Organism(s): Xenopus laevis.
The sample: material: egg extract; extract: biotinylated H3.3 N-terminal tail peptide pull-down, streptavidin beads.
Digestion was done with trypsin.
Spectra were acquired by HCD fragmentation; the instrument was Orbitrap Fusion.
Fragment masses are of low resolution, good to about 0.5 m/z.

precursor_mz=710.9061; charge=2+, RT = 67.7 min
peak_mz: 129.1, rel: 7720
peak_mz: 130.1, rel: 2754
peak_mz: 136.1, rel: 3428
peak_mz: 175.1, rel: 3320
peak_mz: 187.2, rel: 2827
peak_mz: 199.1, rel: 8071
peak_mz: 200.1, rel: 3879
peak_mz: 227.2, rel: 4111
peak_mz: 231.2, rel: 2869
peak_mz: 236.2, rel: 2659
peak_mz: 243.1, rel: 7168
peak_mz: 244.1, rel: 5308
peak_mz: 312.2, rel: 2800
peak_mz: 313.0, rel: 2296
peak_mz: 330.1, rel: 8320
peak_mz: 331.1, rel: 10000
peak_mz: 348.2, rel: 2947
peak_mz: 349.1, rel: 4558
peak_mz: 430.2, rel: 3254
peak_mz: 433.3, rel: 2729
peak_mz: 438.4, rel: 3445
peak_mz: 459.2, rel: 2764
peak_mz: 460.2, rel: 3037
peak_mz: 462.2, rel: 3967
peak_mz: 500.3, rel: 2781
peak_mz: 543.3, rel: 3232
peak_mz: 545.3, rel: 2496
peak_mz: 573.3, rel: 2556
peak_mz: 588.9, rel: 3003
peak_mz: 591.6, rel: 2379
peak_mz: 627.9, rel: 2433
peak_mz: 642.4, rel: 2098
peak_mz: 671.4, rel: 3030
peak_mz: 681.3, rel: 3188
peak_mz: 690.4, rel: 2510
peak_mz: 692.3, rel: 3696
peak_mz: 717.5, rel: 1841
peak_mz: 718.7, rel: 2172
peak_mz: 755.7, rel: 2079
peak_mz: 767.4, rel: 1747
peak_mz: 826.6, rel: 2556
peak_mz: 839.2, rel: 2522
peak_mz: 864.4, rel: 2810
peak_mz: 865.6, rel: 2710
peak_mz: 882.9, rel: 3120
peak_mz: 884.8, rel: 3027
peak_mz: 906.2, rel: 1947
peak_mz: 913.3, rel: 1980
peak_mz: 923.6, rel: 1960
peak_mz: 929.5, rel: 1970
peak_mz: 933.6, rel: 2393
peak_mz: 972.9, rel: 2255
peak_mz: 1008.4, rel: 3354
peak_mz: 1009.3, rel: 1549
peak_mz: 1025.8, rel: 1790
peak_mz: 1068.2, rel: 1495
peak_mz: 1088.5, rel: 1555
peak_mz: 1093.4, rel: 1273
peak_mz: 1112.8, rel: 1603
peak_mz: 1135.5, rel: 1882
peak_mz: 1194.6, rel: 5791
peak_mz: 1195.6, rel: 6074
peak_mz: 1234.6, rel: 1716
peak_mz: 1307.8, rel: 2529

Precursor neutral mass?
1419.798 Da; that is (m/z − 1.00728) times 2.

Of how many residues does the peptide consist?
Peptide length = 14 residues.

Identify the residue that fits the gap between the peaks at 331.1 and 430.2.
The distance between the peaks is 99.1, which fits the residue mass of valine (V), 99.1.

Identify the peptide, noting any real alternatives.
  ILGEGSFSTVVLAK (prob. 99%)

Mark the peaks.
y1-18: 129.1
a2: 199.1
b2: 227.2
y3: 331.1
y4: 430.2
y7: 717.5
y8: 864.4
y9-18: 933.6
y10: 1008.4
y10 isotope: 1009.3
y12: 1194.6
y13: 1307.8

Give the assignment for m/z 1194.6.
The ion y12 gives the peak at m/z 1194.6; it corresponds to the last 12 residues (GEGSFSTVVLAK), charge 1+.

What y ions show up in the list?
y3, y4, y7, y8, y10, y12 and y13.

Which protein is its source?
3-phosphoinositide-dependent protein kinase 1 (XELAEV_18045254mg, A0A974C027), residues 60 to 73; the same sequence is also encoded elsewhere (other genes: 2).